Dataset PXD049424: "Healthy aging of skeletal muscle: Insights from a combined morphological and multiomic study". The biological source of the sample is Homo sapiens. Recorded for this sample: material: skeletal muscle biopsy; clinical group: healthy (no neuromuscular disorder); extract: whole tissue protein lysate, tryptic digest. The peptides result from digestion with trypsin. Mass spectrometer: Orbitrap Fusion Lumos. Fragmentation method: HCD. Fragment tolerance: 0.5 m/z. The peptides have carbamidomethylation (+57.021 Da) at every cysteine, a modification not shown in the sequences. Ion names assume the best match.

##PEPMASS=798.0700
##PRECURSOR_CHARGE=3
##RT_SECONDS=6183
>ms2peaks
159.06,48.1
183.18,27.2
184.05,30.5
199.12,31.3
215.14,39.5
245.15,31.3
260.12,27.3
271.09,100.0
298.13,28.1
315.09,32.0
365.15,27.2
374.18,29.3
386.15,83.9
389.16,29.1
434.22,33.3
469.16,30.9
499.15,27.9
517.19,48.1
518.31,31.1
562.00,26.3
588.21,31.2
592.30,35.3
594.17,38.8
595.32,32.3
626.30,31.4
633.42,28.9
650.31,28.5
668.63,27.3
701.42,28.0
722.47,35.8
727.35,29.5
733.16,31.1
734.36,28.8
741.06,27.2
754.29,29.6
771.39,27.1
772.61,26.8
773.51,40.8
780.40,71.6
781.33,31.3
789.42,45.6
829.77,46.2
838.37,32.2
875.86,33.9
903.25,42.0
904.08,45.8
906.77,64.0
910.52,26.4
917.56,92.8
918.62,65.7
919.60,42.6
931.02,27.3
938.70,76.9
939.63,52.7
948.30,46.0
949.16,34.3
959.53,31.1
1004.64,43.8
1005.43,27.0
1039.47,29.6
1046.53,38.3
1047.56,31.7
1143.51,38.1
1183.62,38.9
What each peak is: y2 260.12, b2 271.09, y3 374.18, b3 386.15, b4-18 499.15, b4 517.19, b5 588.21, y10^2 592.30, y16^3 626.30, y5-17 633.42, y5 650.31, y12^2 722.47, y14^2 829.77, y15^2 903.25, y8 917.56, y8+i 918.62, y16^2 938.70, y9 1046.53, y9+i 1047.56, y10 1183.62
Ranked matches:
  [Formyl]-IEDMAM[Oxidation]LTFLHEPAVLYNLK [probable]
Mods: formylation on the N-terminus and oxidation on M6
Molecular formula: C109H170N24O32S2
Error: +1.1 ppm
Explained intensity: 38%
Bonds covered: 12 of 19
Protein: Myosin-7 (MYH7, P12883)
Location: 87-106
Protein's organism: Homo sapiens
Stretches of unproven order: I1-E2, L7-T8, F9-L10, P13-V15, L16-Y17, L19-K20